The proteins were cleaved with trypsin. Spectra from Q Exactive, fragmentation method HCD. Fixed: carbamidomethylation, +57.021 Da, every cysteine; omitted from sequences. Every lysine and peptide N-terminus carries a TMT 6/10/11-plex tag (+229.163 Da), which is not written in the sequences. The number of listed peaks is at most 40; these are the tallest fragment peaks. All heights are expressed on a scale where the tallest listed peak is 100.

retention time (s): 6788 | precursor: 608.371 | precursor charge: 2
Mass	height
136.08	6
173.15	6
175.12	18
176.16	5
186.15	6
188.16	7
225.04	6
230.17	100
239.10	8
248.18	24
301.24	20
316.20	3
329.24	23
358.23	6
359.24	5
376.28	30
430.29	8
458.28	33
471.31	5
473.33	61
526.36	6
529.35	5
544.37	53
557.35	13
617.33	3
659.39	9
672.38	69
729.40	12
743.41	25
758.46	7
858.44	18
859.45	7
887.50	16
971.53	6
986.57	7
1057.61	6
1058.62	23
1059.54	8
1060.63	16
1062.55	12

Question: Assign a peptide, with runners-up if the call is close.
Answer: VEVDAPK
Estimated confidence: confident

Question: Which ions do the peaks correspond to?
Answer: 230.17 (whole tag), 301.24 (a_1), 329.24 (b_1), 376.28 (y_1), 430.29 (a_2), 458.28 (b_2), 473.33 (y_2), 526.36 (y_3-H2O), 529.35 (a_3), 544.37 (y_3), 557.35 (b_3), 659.39 (y_4), 672.38 (b_4), 743.41 (b_5), 758.46 (y_5), 887.50 (y_6)